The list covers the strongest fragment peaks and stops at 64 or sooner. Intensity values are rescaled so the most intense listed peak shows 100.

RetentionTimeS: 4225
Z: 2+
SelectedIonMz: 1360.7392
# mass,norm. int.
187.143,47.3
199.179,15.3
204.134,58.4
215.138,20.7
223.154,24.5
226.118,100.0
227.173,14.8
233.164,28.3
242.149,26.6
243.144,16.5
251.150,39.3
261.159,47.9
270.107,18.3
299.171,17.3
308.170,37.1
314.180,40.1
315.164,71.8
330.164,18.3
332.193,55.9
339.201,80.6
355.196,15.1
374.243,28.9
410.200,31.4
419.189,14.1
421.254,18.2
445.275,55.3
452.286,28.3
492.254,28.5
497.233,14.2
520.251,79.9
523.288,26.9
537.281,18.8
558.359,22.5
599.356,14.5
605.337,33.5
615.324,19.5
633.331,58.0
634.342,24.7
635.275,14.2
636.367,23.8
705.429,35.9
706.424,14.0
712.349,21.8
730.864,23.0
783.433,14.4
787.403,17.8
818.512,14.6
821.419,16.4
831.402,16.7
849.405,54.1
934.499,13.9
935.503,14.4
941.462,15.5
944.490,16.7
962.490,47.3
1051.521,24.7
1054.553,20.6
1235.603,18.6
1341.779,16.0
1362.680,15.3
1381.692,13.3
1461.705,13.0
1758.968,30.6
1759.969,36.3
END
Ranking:
* TIDPN(deam)GLHLPSFSPSPQLIFIIQGK (fairly high, 90%)
Molecular formula: C127H198N30O36
Calculated monoisotopic mass: 2719.4585 Da
Share of listed intensity explained: 62%
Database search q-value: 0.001
Residues whose order the peaks leave open: T1-I2, P4-L7, P10-P16, Q17-L18, G24-K25
Fragment annotation:
204.134  y2
332.193  y3
445.275  y4
558.359  y5
705.429  y6
818.512  y7
1758.968  y16
215.138  b2
330.164  b3
712.349  b7
849.405  b8
962.490  b9
831.402  b16^2
314.180  y3-H2O
315.164  y3-NH3
187.143  a2
934.499  a9
270.107  internal PN(deam)G
299.171  internal IQG
308.170  internal GLH
339.201  internal PQL
374.243  internal LIF
410.200  internal PSPQ
419.189  internal PSFS
421.254  internal GLHL
452.286  internal PQLI
520.251  internal PN(deam)GLH
523.288  internal PSPQL
599.356  internal PQLIF
633.331  internal PN(deam)GLHL
636.367  internal PSPQLI
935.503  a9 iso1
1759.969  y16 iso1

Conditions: Proteolysis: trypsin. Precursor fragmentation: HCD.